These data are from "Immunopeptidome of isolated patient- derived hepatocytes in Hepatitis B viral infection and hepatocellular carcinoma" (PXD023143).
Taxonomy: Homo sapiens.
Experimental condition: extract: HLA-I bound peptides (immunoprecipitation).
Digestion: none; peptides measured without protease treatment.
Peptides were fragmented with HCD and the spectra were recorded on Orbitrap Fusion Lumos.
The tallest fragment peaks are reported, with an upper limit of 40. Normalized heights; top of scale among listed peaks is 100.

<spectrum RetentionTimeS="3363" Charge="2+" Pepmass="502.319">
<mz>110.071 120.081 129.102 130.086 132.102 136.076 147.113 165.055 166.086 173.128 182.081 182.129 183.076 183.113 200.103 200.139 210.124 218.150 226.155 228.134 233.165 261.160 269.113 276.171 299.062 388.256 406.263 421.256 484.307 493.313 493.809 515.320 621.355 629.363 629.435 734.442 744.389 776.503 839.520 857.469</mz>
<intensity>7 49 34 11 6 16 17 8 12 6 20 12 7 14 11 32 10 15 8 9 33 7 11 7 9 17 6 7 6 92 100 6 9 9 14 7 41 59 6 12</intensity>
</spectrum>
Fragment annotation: y1+ 147.113 | y2+ 218.150 | y4+ 388.256 | y6+ 629.435 | y7+ 776.503 | b2+ 228.134 | y1-H2O+ 129.102 | y1-NH3+ 130.086 | b2-H2O+ 210.124 | b8-H2O+ 839.520 | a2+ 200.139 | precursor-H2O++ 493.313 | precursor-NH3++ 493.809 | int FK 276.171 | immonium F 120.081
Call: QVFKLGLAK [0.85]; or QVFKILGAK [0.15]
Different peptides fit this precursor.
Calculated monoisotopic mass: 1002.6226 Da
Bond coverage: 5 of 8
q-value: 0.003
Protein: Small ribosomal subunit protein uS4 (RPS9, P46781)
Residues: 113-121
Organism: Homo sapiens
Measured neutral mass: 1002.623 Da